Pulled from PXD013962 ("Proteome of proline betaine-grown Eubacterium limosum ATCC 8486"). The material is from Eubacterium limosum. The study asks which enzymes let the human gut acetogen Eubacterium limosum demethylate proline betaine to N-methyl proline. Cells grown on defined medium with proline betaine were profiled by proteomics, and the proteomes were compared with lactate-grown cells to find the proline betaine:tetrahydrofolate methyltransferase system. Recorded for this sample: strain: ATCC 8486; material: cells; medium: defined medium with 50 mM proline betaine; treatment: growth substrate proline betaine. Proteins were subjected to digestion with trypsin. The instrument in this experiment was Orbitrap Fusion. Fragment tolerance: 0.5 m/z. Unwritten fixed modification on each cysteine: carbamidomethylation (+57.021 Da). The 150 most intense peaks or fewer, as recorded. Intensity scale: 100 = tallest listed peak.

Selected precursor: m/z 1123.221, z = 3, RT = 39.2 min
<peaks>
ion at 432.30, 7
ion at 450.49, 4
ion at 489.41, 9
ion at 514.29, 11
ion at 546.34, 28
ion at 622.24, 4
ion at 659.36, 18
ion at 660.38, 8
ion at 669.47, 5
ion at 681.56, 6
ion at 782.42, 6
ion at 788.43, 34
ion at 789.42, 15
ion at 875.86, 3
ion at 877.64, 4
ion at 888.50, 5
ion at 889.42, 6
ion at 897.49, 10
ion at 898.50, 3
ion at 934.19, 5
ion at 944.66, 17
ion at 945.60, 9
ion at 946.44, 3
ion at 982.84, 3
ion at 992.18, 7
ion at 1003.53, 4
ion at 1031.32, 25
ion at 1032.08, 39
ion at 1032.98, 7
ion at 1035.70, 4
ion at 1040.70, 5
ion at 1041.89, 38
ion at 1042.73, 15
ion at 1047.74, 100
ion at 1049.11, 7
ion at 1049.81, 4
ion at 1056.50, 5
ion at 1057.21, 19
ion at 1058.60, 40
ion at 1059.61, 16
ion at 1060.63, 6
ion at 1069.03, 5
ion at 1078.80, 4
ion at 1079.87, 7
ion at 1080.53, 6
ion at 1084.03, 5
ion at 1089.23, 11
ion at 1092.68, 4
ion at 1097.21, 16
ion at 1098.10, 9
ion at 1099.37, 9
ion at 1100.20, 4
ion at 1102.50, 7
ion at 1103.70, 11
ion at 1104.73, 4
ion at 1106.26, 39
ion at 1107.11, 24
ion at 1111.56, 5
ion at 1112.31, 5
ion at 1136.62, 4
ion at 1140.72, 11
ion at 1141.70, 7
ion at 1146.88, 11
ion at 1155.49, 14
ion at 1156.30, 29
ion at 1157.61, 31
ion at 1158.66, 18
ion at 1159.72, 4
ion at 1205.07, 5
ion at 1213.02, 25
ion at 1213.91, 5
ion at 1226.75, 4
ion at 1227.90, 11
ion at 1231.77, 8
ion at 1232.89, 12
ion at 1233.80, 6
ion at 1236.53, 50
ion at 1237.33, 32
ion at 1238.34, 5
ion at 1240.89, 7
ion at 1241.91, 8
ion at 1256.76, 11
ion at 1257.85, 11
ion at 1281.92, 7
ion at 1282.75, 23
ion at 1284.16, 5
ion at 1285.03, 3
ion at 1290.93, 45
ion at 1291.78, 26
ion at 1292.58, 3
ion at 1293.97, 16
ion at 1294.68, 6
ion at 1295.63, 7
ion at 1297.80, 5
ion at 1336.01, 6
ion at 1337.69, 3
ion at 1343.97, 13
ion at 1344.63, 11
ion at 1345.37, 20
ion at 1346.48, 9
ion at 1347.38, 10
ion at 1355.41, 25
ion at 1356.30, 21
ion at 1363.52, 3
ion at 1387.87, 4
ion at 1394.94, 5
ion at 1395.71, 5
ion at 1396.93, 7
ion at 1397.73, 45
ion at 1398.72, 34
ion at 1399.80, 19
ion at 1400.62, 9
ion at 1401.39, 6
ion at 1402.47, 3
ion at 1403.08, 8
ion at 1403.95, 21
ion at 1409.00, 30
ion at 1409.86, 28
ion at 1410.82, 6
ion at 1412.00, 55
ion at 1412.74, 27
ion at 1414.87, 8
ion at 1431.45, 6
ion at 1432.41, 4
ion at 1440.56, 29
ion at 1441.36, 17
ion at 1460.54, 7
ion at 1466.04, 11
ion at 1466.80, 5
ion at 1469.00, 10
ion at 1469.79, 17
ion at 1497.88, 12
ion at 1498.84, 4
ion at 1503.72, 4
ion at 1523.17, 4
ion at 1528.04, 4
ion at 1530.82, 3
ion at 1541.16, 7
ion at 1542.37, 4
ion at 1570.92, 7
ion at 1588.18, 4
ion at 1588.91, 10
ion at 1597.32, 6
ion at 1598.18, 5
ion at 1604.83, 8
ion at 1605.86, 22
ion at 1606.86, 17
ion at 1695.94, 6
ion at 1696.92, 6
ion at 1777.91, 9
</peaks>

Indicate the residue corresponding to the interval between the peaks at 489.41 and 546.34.
Delta = 56.93; match: glycine (G) (residue mass 57.02).

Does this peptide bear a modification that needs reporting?
Negative.

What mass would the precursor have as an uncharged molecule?
The m/z less the proton mass (1.00728), all multiplied by 3, is 3366.641 Da.

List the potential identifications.
  DLPLLETDPSQVHADAYDMVVNGVELGGGSIR, 0.99

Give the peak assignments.
* 432.30 = y4+
* 489.41 = y5+ +G
* 546.34 = y6+ +G
* 659.36 = y7+ +L
* 788.43 = y8+ +E
* 944.66 = y10+ +GV
* 1058.60 = y11+ +N
* 1157.61 = y12+ +V
* 1256.76 = y13+ +V
* 1387.87 = y14+ +M
* 1236.53 = y24++
* 1293.97 = y25++ +D
* 1344.63 = y26++ +T
* 1409.00 = y27++ +E
* 782.42 = b7+
* 897.49 = b8+ +D
* 1056.50 = b19++
* 1106.26 = b20++ +V
* 1155.49 = b21++ +V
* 1213.02 = b22++ +N
* 1290.93 = b24++ +GV
* 1355.41 = b25++ +E
* 1412.00 = b26++ +L
* 1440.56 = b27++ +G
* 1469.00 = b28++ +G
* 1597.32 = b31++ +GSI
* 1097.21 = b20-H2O++
* 660.38 = y7+ 13C
* 789.42 = y8+ 13C
* 898.50 = b8+ 13C
* 945.60 = y10+ 13C
* 1059.61 = y11+ 13C
* 1158.66 = y12+ 13C
* 1257.85 = y13+ 13C

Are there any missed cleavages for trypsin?
Missed cleavages: none.

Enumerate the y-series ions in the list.
y4, y5, y6, y7, y8, y10, y11, y12, y13, y14, y24, y25, y26 and y27.

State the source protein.
Aspartate--tRNA ligase (aspS, A0AAC9QTV8), residues 462 to 493.

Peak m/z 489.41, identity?
Peak at m/z 489.41, assigned y5+: the last 5 residues (GGSIR), charge 1+.